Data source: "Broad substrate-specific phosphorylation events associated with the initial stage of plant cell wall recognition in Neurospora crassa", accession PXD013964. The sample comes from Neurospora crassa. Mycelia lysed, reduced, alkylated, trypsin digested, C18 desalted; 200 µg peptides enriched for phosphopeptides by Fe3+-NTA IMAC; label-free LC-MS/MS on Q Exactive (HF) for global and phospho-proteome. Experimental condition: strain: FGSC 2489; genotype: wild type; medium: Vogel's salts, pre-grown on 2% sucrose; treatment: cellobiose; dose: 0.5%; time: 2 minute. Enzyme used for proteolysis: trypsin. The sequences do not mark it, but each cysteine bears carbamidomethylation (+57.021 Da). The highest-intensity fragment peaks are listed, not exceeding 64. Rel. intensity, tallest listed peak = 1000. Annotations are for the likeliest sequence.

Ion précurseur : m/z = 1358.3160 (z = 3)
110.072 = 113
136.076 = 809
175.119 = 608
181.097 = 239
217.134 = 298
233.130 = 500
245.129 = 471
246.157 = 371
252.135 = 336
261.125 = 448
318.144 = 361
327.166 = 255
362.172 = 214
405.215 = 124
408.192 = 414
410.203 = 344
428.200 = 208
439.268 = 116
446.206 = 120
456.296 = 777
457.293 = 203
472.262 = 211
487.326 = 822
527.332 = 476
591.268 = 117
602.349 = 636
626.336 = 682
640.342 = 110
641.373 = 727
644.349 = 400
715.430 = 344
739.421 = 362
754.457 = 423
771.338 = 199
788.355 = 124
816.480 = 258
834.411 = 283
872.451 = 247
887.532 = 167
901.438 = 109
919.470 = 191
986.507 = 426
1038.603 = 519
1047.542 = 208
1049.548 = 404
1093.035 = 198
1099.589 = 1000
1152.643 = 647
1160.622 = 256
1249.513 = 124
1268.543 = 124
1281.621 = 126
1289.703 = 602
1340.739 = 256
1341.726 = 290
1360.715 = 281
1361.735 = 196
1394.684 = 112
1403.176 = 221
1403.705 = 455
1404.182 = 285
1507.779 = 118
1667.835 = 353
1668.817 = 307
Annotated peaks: 175.119 (y1+), 456.296 (y4+), 527.332 (y5+), 641.373 (y6+), 754.457 (y7+), 1038.603 (y10+), 1152.643 (y11+), 1289.703 (y12+), 1667.835 (y15+), 834.411 (y15++), 919.470 (y17++), 1049.548 (y19++), 1093.035 (y20++), 1281.621 (y23++), 1403.705 (y25++), 261.125 (b2+), 362.172 (b3+), 591.268 (b6+), 439.268 (y4-NH3+), 1394.684 (y25-H2O++), 1249.513 (b13-H2O+), 233.130 (a2+), 217.134 (int PF-CO), 245.129 (int PF), 318.144 (int PYG), 327.166 (int PTAG), 408.192 (int PFY), 110.072 (imm. H), 136.076 (imm. Y)
Best hit: YPTAGTSSSAESQPFYVN[Deamidated]SPYGICFAHNGNLINAPALR
Conf.: 60%
Alternatives: YPTAGTSSSAESQPFYVNSPYGICFAHNGNLINAPALR at M+1, 25%
The extra dalton could be deamidation or an isotope peak.
Protein: Amidophosphoribosyltransferase (ad-7, F5HFP2); Residues: 80-117